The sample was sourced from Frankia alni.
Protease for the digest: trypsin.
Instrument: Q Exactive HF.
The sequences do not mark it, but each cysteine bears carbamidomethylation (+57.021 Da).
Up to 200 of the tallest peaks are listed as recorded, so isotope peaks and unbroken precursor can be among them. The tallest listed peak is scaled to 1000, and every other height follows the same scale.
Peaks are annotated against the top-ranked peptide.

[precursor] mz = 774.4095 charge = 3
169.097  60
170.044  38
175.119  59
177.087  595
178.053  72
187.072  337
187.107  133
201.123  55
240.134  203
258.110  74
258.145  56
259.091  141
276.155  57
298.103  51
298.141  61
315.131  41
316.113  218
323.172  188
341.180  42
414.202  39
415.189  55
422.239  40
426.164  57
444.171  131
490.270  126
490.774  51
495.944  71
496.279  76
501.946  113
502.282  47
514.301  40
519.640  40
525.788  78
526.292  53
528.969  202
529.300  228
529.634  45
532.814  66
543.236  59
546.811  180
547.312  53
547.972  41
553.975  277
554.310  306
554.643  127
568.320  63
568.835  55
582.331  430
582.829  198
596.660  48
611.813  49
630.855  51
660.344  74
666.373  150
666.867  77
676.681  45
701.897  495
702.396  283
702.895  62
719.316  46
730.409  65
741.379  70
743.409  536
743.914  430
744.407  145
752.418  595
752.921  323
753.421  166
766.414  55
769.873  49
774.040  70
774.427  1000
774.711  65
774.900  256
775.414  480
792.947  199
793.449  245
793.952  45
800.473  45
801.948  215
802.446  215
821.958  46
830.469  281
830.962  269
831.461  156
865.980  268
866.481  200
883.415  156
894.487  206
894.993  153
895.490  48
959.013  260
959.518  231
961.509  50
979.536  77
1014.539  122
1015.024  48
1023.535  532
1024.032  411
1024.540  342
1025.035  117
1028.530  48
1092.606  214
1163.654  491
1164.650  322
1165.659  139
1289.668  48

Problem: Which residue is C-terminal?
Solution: Residue: alanine (A).

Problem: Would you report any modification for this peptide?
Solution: The answer is no.

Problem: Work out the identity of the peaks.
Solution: 169.10 [internal-PA] | 177.09 [y2] | 187.07 [internal-GE] | 187.11 [internal-VS] | 201.12 [internal-TV] | 240.13 [internal-APA] | 258.11 [internal-AGE] | 258.15 [y3-H2O] | 259.09 [internal-EE] | 276.16 [y3] | 298.10 [internal-GEE-H2O] | 298.14 [internal-APE] | 315.13 [internal-GAGE] | 316.11 [internal-GEE] | 341.18 [b4-NH3] | 490.27 [b10²⁺] | 490.77 [b10²⁺ 13C] | 546.81 [b11²⁺] | 547.31 [b11²⁺ 13C] | 582.33 [b12²⁺] | 582.83 [b12²⁺ 13C] | 630.86 [b13²⁺] | 666.37 [b14²⁺] | 701.90 [b15²⁺] | 702.40 [b15²⁺ 13C] | 702.90 [b15²⁺ 13C2] | 719.32 [y8] | 743.41 [b16-H2O²⁺] | 743.91 [b16-H2O²⁺ 13C] | 752.42 [b16²⁺] | 752.92 [b16²⁺ 13C] | 753.42 [b16²⁺ 13C2] | 792.95 [b17-H2O²⁺] | 793.45 [b17-NH3²⁺] | 793.95 [b17-NH3²⁺ 13C] | 801.95 [b17²⁺] | 802.45 [b17²⁺ 13C] | 821.96 [b18-NH3²⁺] | 830.47 [b18²⁺] | 865.98 [b19²⁺] | 866.48 [b19²⁺ 13C] | 894.49 [b20²⁺] | 894.99 [b20²⁺ 13C] | 895.49 [b20²⁺ 13C2] | 959.01 [b21²⁺] | 959.52 [b21²⁺ 13C] | 961.51 [b10-H2O] | 979.54 [b10] | 1014.54 [b22-H2O²⁺] | 1015.02 [b22-NH3²⁺] | 1023.54 [b22²⁺] | 1024.03 [b22²⁺ 13C] | 1024.54 [b22²⁺ 13C2] | 1025.04 [b22²⁺ 13C3] | 1092.61 [b11] | 1163.65 [b12] | 1164.65 [b12 13C] | 1165.66 [b12 13C2]

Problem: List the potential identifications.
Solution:
  SAAKRPAPEAIAPAATVGAGEEVSA (almost certain, 99%)

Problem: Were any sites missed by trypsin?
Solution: 1, after K4.

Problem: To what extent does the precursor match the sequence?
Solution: The calculated m/z equals 774.4080; accordingly, the error equals +1.9 ppm.

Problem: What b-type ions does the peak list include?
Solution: b10, b11, b12, b13, b14, b15, b16, b17, b18, b19, b20, b21 and b22.

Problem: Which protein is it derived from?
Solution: Large ribosomal subunit protein uL3 (rplC, Q0RRS1), residues 210 to 234.